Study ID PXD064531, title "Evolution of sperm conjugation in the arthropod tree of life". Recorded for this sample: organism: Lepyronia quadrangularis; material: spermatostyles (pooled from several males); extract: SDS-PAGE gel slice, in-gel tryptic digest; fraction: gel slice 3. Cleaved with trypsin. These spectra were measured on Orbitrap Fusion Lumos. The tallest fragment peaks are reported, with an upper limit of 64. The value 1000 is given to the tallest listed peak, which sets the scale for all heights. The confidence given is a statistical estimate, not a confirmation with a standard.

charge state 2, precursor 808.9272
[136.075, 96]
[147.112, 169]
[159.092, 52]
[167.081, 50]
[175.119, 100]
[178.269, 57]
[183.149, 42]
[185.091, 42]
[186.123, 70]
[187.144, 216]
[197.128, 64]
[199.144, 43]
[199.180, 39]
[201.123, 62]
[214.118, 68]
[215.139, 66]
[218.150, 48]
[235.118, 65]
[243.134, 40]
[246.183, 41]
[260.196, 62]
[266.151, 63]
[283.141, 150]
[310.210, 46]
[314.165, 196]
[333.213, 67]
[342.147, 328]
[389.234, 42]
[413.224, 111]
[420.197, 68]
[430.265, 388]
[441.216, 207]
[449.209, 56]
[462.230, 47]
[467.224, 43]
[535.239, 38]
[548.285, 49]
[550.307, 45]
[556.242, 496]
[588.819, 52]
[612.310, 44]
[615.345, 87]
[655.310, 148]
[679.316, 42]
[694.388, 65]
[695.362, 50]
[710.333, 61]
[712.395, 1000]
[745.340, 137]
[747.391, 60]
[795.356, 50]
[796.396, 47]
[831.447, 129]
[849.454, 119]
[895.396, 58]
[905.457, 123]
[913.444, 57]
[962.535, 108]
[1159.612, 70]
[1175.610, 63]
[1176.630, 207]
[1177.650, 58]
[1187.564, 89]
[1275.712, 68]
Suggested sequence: (pyro)-QMVVDVLHPGQPSVK
Chance of being right: 99%
PTMs: cyclisation to pyroglutamate on the N-terminus
Calculated monoisotopic mass: 1615.8392 Da
Precursor error: +0.4 ppm
Bonds covered: 11 of 14
Source protein: 40S ribosomal protein S24 (g.12847, A0A1B6FSB9)
Position in protein: 23-37
Neutral mass: 1615.840 Da
Order taken from the database: Q1-V3, G10-Q11
Fragment annotation: 712.395: y(7), 556.242: b(5), 430.265: y(4), 342.147: b(3), 441.216: b(4), 1176.630: y(11), 147.112: y(1), 283.141: int. PGQ, 655.310: b(6), 831.447: y(8)-H2O, 905.457: b(8), 849.454: y(8), 413.224: a(4), 962.535: y(9), 615.345: y(6), 1159.612: y(11)-NH3, 420.197: int. HPGQ, 1275.712: y(12), 333.213: y(3), 694.388: y(7)-H2O, 235.118: int. HP, 588.819: y(11)(2+), 167.081: int. PS-H2O, 695.362: y(7)-NH3, 199.144: int. VV, 467.224: int. PGQPS, 185.091: int. PS, 246.183: y(2)